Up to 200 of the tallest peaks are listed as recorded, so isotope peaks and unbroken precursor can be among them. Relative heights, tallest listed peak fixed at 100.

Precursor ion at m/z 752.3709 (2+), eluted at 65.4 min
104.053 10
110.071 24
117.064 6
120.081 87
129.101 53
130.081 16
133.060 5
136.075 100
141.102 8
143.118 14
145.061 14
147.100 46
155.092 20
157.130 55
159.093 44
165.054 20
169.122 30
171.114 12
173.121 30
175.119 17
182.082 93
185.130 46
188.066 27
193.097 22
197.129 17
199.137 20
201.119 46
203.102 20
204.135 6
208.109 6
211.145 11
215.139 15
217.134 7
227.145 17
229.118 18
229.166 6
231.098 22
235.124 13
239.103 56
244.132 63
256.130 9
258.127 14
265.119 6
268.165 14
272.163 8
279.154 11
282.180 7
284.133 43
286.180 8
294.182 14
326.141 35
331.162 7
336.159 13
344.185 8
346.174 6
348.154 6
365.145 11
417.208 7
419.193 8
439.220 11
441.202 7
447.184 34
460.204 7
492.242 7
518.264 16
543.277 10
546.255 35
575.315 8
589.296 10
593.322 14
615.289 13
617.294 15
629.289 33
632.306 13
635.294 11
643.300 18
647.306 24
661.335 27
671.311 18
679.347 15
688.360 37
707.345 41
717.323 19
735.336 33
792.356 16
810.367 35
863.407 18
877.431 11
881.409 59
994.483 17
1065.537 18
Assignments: y1 +Y at 182.082 | y2 +G at 239.103 | y3 +S at 326.141 | y4 +L at 439.220 | b2 +AI at 185.130 | b3 +P at 282.180 | b9 at 994.483 | b10 +A at 1065.537 | y5-H2O at 492.242 | Y immonium at 136.075
Best hit: AIPGEYVTYALSGY
Confidence: high, 99%
Elemental formula: C71H102N14O22 | Calculated monoisotopic mass: 1502.7293 Da | Error: -1.4 ppm | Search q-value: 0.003 | Observed mass: 1502.727 Da | Cleavage: one end was not made by the enzyme | Order not fixed by the main ion series: A1-I2, G4-Y9

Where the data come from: The digest was prepared with trypsin.